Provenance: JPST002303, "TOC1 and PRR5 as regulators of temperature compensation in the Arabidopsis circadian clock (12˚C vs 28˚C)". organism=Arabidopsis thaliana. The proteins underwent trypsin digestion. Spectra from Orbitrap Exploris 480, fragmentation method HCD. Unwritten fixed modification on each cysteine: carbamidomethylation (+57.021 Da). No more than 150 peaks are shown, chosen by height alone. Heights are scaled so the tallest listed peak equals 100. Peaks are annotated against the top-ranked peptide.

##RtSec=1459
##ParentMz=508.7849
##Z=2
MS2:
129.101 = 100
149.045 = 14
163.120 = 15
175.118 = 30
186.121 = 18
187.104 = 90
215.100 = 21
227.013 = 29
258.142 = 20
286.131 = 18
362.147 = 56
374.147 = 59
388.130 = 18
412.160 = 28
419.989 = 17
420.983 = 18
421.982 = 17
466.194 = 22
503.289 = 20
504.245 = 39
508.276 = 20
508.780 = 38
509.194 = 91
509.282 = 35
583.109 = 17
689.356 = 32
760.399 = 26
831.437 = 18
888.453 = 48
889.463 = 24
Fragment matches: 175.118 (y1), 503.289 (y5), 689.356 (y6), 760.399 (y7), 831.437 (y8), 888.453 (y9), 186.121 (b2), 508.780 (precursor(2+)), 509.282 (precursor(2+) isotope), 889.463 (y9 isotope)
Candidate: KGAAWGASLR (99%)
Calculated mass: 1015.5563 Da; Backbone bonds with an ion: 6 of 9; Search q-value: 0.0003; Taxon: Arabidopsis thaliana